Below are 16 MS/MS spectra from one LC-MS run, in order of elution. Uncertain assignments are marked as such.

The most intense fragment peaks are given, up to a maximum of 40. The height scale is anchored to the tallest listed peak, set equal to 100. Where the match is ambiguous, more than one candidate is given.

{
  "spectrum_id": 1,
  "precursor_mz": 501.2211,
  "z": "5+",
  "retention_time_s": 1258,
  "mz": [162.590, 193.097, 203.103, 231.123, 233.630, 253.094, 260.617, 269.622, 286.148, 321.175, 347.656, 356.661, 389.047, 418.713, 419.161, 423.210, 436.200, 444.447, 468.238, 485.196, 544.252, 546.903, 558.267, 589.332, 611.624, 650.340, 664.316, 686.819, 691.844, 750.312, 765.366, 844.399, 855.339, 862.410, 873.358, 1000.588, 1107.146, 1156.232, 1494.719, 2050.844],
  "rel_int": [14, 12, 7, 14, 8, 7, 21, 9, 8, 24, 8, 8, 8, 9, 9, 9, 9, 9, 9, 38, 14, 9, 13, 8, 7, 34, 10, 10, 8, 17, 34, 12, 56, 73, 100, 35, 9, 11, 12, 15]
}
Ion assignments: 203.103 -> b3-H2O++; 253.094 -> HN[Deamidated] internal; 260.617 -> b4-H2O++; 269.622 -> b4++; 286.148 -> b2; 321.175 -> y3; 423.210 -> b3; 436.200 -> y4; 664.316 -> y6; 686.819 -> y12++; 765.366 -> y7; 844.399 -> y8-H2O; 855.339 -> b7-H2O; 862.410 -> y8; 873.358 -> b7
Ranking:
1) ERHN[Deamidated]GYDPC[Carbamidomethyl]NMKHPTDLDSSK (90%)
Modified residues: deamidation on N4 and carbamidomethylation on C9; Monoisotopic mass: 2501.0700 Da; Intensity explained: 54%; Cleavages seen: 10 of 20

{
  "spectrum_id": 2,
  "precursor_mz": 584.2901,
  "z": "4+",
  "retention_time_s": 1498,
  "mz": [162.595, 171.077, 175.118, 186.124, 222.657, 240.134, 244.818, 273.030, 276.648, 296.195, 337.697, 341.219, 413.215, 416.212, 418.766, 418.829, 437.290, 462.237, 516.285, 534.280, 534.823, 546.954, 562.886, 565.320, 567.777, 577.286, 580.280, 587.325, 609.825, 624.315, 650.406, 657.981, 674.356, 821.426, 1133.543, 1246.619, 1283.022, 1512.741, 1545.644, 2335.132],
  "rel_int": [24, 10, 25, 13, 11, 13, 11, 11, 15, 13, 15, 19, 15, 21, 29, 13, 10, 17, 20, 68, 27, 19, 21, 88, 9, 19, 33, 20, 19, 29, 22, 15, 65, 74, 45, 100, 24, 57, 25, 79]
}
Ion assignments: 175.118 -> y1; 186.124 -> b3++; 416.212 -> b7++; 516.285 -> y5; 565.320 -> b5; 567.777 -> b10++; 587.325 -> y6; 624.315 -> b11++; 674.356 -> y7; 821.426 -> y8
Ranking:
1) RLTGHHETSN[Deamidated]IHEFSAGVANR (75%)
2) RLTGHHETSNIHEFSAGVANR at M+1 (15%)
A deamidated peptide is hard to tell from a heavier isotope of the unmodified one.

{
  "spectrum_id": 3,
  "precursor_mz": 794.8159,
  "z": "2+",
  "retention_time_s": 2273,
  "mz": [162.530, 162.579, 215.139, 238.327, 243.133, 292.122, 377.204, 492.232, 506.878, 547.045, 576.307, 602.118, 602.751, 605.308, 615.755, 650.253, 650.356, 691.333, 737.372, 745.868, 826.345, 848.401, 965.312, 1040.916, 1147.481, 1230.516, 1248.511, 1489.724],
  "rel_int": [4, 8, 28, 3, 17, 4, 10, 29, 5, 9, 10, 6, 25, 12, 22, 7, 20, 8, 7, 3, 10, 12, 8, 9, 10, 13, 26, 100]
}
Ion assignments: 215.139 -> a2; 243.133 -> b2; 377.204 -> y3; 492.232 -> y4; 605.308 -> y5; 848.401 -> y7; 1147.481 -> y10-H3PO4; 1248.511 -> y11-H3PO4
Ranking:
1) LETS[Phospho]DDDQIDTEK (85%)
2) LET[Phospho]SDDDQIDTEK (10%)
The peaks do not settle the modification site.
Modified residues: phosphorylation on S4; Monoisotopic mass: 1587.6189 Da; Intensity explained: 34%; Cleavages seen: 5 of 12; Cleavage: one end was not made by the enzyme

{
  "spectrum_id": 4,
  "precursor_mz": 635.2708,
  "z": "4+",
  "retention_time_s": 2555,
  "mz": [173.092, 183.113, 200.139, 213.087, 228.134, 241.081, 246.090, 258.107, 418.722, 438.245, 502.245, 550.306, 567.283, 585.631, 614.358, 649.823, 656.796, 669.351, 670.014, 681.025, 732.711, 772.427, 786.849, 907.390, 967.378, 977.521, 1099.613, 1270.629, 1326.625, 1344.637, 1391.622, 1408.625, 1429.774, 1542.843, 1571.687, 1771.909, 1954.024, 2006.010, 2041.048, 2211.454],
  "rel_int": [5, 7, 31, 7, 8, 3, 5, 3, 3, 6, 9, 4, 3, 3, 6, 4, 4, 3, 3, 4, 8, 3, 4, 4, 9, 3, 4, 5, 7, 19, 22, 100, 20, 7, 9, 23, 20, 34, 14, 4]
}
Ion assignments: 200.139 -> y2-H2O; 246.090 -> b2; 438.245 -> y4-CH4SO; 502.245 -> y4; 967.378 -> b8; 1408.625 -> y12; 1571.687 -> y13
Ranking:
1) MNYTAEQEYPDLSQHNN[Deamidated]HM[Oxidation]AK (35%)
2) MNYTAEQEYPDLSQHN[Deamidated]NHM[Oxidation]AK (20%)
The peaks do not settle the modification site.

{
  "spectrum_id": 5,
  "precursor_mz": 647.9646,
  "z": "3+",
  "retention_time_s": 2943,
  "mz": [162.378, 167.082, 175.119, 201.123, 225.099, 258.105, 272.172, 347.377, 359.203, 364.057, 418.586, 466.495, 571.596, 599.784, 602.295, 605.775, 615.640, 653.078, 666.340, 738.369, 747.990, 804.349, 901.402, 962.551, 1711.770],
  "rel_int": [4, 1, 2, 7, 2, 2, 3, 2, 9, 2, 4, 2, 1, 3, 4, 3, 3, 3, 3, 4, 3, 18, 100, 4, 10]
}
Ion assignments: 175.119 -> y1; 272.172 -> y2; 359.203 -> y3; 602.295 -> y5; 804.349 -> y7; 901.402 -> y8
Ranking:
1) EGEQIAQN[Deamidated]GLPSDQDSPR (80%)

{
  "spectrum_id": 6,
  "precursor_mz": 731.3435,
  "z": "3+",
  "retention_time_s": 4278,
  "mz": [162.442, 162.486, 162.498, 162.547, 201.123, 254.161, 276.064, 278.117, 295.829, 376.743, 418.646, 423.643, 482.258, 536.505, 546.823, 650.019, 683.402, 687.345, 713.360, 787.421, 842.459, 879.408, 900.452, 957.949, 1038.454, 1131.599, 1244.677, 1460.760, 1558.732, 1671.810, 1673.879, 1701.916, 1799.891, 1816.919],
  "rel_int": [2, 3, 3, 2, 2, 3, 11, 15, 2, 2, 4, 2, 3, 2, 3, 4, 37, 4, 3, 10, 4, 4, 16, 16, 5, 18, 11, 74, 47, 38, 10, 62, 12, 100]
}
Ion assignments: 201.123 -> TV internal; 254.161 -> b2; 276.064 -> DC[Carbamidomethyl] internal; 278.117 -> y2; 482.258 -> b8++; 713.360 -> b12-H2O++; 787.421 -> b14-H3PO4++; 900.452 -> b15++; 957.949 -> b16++; 1131.599 -> b10-H3PO4; 1244.677 -> b11-H3PO4; 1460.760 -> b13-H3PO4; 1558.732 -> b13; 1671.810 -> b14; 1701.916 -> b15-H3PO4; 1799.891 -> b15; 1816.919 -> b16-H3PO4
Ranking:
1) RPTVESHRVS[Phospho]ITDLQDC[Carbamidomethyl]V (70%)
2) RPTVESHRVSIT[Phospho]DLQDC[Carbamidomethyl]V (10%)
3) RPTVES[Phospho]HRVSITDLQDC[Carbamidomethyl]V (5%)
4) RPT[Phospho]VESHRVSITDLQDC[Carbamidomethyl]V (5%)
The peaks do not settle the modification site.

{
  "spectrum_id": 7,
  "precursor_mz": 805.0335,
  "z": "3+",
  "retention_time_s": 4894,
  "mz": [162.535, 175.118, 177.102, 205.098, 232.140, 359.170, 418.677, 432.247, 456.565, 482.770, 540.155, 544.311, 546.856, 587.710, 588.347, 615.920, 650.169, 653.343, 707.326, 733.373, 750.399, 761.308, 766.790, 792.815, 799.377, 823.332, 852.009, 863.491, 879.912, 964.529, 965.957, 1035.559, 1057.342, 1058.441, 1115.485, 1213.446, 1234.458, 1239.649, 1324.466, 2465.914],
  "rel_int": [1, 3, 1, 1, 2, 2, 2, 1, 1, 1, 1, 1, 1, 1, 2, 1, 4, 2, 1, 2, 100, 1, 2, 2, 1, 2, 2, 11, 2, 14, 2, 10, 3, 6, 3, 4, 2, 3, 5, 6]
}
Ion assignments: 175.118 -> y1; 177.102 -> GF-CO internal; 205.098 -> GF internal; 432.247 -> y7++; 482.770 -> y8++; 587.710 -> b9++; 653.343 -> y5; 733.373 -> y6-NH3; 750.399 -> y6; 766.790 -> b13-H2O++; 823.332 -> b14-H2O++; 863.491 -> y7; 964.529 -> y8; 1035.559 -> y9; 1057.342 -> b8-H2O; 1213.446 -> b10-H2O; 1239.649 -> y11
Ranking:
1) EDSEDKQY[Phospho]VGFATLPNQVHR (45%)
2) EDS[Phospho]EDKQYVGFATLPNQVHR (45%)
The peaks do not settle the modification site.

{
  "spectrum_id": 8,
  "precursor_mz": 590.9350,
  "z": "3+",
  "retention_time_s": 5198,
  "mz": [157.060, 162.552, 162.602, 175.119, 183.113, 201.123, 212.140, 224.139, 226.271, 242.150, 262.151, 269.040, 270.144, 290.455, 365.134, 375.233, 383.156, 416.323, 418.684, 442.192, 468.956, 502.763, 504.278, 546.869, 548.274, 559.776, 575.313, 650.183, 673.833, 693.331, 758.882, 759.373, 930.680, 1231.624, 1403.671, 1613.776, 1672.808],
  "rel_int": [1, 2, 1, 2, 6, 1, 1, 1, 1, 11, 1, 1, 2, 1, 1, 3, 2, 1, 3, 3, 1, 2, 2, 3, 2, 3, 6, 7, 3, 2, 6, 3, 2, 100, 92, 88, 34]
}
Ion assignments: 157.060 -> b2-H3PO4; 175.119 -> y1; 183.113 -> SL-H2O internal; 201.123 -> SL internal; 262.151 -> y2; 270.144 -> b3-H3PO4; 375.233 -> y3; 442.192 -> b5-H3PO4; 504.278 -> y4; 559.776 -> y9++; 575.313 -> y5; 673.833 -> y11++; 693.331 -> y12-H2O++; 758.882 -> y13++; 1231.624 -> y10; 1403.671 -> y12
Ranking:
1) S[Phospho]SLGDIREEEAELSR (55%)
2) SS[Phospho]LGDIREEEAELSR (40%)
The peaks do not settle the modification site.

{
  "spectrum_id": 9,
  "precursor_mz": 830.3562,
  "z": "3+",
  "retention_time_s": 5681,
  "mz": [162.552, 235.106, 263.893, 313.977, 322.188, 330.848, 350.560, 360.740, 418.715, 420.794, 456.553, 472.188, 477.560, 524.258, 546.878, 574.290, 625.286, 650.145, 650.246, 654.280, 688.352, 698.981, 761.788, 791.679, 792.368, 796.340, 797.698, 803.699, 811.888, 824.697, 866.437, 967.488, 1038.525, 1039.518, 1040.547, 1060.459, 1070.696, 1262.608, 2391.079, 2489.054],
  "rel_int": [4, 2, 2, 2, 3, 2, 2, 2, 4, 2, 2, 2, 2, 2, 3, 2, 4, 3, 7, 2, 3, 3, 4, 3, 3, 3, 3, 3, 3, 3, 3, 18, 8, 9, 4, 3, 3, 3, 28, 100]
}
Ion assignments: 322.188 -> y2; 524.258 -> b6-H3PO4; 625.286 -> y5; 688.352 -> y12++; 761.788 -> b14++; 797.698 -> precursor-H3PO4+++; 824.697 -> precursor-NH3+++; 866.437 -> y7; 967.488 -> y8; 1038.525 -> y9; 1262.608 -> y11; 2489.054 -> precursor
Ranking:
1) S[Phospho]GPGRSMDMDISHATQISSEFR (45%)
2) SGPGRS[Phospho]MDMDISHATQISSEFR (40%)
The peaks do not settle the modification site.

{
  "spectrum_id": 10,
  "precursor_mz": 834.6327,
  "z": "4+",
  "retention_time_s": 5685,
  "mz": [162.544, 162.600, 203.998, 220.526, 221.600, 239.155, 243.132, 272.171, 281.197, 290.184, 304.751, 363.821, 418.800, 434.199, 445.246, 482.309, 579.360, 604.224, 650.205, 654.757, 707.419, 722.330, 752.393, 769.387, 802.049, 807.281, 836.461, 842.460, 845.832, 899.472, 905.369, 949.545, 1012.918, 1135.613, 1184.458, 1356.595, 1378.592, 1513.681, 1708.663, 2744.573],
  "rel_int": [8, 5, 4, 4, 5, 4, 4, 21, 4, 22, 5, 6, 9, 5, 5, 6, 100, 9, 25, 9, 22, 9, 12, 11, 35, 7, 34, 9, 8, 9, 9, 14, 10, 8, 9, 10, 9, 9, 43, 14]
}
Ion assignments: 243.132 -> EL internal; 272.171 -> y2; 290.184 -> y5++; 482.309 -> y4; 579.360 -> y5; 604.224 -> b9++; 654.757 -> b10++; 707.419 -> y6; 836.461 -> y7; 845.832 -> b14-H2O++; 949.545 -> y8; 1135.613 -> y10; 1378.592 -> b24++; 1708.663 -> b14
Ranking:
1) IRHC[Carbamidomethyl]S[Phospho]QSEETPSSEVFSASGELEQPPLPR at M+1 (35%)
2) IRHC[Carbamidomethyl]SQS[Phospho]EETPSSEVFSASGELEQPPLPR at M+1 (35%)
3) IRHC[Carbamidomethyl]SQSEET[Phospho]PSSEVFSASGELEQPPLPR at M+1 (15%)
The peaks do not settle the modification site.

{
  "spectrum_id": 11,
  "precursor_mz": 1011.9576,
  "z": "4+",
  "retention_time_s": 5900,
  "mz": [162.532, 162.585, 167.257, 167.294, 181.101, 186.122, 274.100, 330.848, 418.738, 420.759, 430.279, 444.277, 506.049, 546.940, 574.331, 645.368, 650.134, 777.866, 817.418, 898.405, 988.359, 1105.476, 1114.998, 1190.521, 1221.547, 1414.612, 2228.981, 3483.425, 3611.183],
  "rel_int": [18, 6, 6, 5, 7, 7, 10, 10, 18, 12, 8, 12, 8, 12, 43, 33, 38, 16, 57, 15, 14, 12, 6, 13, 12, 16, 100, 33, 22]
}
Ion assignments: 430.279 -> y4; 574.331 -> y6; 645.368 -> y7; 777.866 -> b13++; 817.418 -> y9; 1114.998 -> y21++; 1190.521 -> y12; 2228.981 -> y21
Ranking:
1) LEQQQHLIS[Phospho]PTQAM[Oxidation]LPTREPEEAEEDEGDAGSALAR at M+2 (15%)
2) LEQQQ[Deamidated]HLIS[Phospho]PTQAM[Oxidation]LPTREPEEAEEDEGDAGSALAR at M+1 (10%)
3) LEQQQHLIS[Phospho]PTQ[Deamidated]AM[Oxidation]LPTREPEEAEEDEGDAGSALAR at M+1 (10%)
4) LEQQ[Deamidated]QHLIS[Phospho]PTQAM[Oxidation]LPTREPEEAEEDEGDAGSALAR at M+1 (10%)
A deamidated peptide is hard to tell from a heavier isotope of the unmodified one.

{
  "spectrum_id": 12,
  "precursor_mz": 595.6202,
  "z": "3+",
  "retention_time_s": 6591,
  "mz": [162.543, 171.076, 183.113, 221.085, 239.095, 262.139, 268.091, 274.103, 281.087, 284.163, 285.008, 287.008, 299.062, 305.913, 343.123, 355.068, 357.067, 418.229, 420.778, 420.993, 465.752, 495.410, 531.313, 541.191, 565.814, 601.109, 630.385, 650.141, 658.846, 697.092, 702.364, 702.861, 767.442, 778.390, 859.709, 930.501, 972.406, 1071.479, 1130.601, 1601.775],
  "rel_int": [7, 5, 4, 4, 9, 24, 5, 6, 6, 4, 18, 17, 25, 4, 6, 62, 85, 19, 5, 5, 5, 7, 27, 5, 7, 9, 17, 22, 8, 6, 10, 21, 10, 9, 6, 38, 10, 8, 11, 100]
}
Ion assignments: 183.113 -> b2-H3PO4; 262.139 -> y2; 274.103 -> SGE internal; 281.087 -> b2; 284.163 -> b3-H3PO4; 418.229 -> y4; 465.752 -> y8++; 531.313 -> y5; 565.814 -> y10++; 630.385 -> y6; 658.846 -> y12++; 702.364 -> y13++; 767.442 -> y7; 930.501 -> y8
Ranking:
1) LS[Phospho]TSGESLYHVLGVDK (95%)
Modified residues: phosphorylation on S2; Monoisotopic mass: 1783.8393 Da; Intensity explained: 28%; Cleavages seen: 10 of 15; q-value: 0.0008; Cleavage: one end was not made by the enzyme

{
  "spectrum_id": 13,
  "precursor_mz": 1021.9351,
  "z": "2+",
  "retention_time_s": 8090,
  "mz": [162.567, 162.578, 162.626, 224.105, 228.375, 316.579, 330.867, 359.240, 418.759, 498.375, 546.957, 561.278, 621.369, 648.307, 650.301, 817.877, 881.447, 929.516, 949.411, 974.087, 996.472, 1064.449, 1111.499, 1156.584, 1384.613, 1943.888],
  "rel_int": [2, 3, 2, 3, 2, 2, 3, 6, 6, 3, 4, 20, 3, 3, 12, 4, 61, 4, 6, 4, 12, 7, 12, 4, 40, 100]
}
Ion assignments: 224.105 -> b3-H2O; 359.240 -> y3; 561.278 -> b6-H3PO4; 648.307 -> b7-H3PO4; 817.877 -> y13++; 881.447 -> y7; 949.411 -> b9-H3PO4; 996.472 -> y8; 1064.449 -> b10-H3PO4; 1111.499 -> y9; 1384.613 -> y11
Ranking:
1) GSPS[Phospho]HLSWDDPFYDIAR (45%)
2) GS[Phospho]PSHLSWDDPFYDIAR (45%)
The peaks do not settle the modification site.

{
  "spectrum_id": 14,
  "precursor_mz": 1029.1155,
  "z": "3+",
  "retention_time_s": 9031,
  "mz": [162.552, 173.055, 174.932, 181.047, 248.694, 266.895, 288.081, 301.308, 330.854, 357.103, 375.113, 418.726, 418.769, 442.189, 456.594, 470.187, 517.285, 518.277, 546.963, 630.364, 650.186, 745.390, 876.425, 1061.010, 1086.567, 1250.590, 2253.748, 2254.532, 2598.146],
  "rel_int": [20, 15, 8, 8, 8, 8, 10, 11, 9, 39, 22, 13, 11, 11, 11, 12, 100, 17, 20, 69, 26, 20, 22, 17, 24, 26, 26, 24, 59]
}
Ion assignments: 173.055 -> b2; 288.081 -> b3; 357.103 -> b4-H2O; 375.113 -> b4; 470.187 -> b5-H2O; 517.285 -> y4; 630.364 -> y5; 745.390 -> y6; 876.425 -> y7; 1061.010 -> y18-H3PO4++; 1086.567 -> y9; 1250.590 -> y21-H3PO4++; 2598.146 -> y21
Ranking:
1) DGDSISYEYSSLKEEES[Phospho]PIMDLPC[Carbamidomethyl]LK (70%)
2) DGDSISYEYS[Phospho]SLKEEESPIMDLPC[Carbamidomethyl]LK (10%)
3) DGDSISYEYSS[Phospho]LKEEESPIMDLPC[Carbamidomethyl]LK (10%)
The peaks do not settle the modification site.

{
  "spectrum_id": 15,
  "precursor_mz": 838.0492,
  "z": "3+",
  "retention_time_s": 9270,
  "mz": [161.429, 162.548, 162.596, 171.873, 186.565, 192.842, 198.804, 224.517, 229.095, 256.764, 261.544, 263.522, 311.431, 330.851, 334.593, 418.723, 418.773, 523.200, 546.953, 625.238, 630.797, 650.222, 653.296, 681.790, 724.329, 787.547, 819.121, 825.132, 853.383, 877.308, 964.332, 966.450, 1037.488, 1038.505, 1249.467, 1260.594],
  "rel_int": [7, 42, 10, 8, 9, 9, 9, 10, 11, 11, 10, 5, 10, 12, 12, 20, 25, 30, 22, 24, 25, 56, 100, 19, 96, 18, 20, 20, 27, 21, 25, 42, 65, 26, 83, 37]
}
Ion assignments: 523.200 -> b9-H2O++; 625.238 -> b11++; 653.296 -> y5; 681.790 -> b12++; 724.329 -> y6; 853.383 -> y7; 877.308 -> b7; 964.332 -> b8; 966.450 -> y8; 1037.488 -> y9; 1249.467 -> b11
Ranking:
1) S[Phospho]NEHVTESVADLLALEAPMDYK (55%)
2) SNEHVT[Phospho]ESVADLLALEAPMDYK (30%)
The peaks do not settle the modification site.

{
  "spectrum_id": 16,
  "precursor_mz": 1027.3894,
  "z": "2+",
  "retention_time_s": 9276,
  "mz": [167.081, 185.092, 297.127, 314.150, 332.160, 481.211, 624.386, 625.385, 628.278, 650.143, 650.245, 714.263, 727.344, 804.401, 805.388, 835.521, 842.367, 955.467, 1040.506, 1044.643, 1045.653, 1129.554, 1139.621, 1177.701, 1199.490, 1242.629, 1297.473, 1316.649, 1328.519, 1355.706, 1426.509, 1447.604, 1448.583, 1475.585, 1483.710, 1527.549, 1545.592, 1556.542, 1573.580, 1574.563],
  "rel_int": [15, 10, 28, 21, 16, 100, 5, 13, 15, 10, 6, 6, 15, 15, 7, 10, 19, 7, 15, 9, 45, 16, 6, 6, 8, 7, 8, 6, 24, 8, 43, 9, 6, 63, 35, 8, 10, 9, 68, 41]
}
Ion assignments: 167.081 -> PS-H2O internal; 185.092 -> PS internal; 297.127 -> y2; 314.150 -> FPS-H2O internal; 332.160 -> FPS internal; 481.211 -> y4; 628.278 -> y5; 1199.490 -> b10-H3PO4; 1297.473 -> b10; 1328.519 -> b11-H3PO4; 1426.509 -> b11; 1448.583 -> y11-H2O; 1475.585 -> b12-H3PO4; 1556.542 -> b12-NH3; 1573.580 -> b12
Ranking:
1) DELDDERS[Phospho]QEEFPSFM (85%)
Modified residues: phosphorylation on S8; Monoisotopic mass: 2052.7660 Da; Intensity explained: 57%; Cleavages seen: 4 of 15; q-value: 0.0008; Cleavage: one end was not made by the enzyme

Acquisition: Biological source: Carassius carassius. Sample details: material: brain; extract: phosphopeptides (TiO2 enrichment). Digest: trypsin. Run on Q Exactive.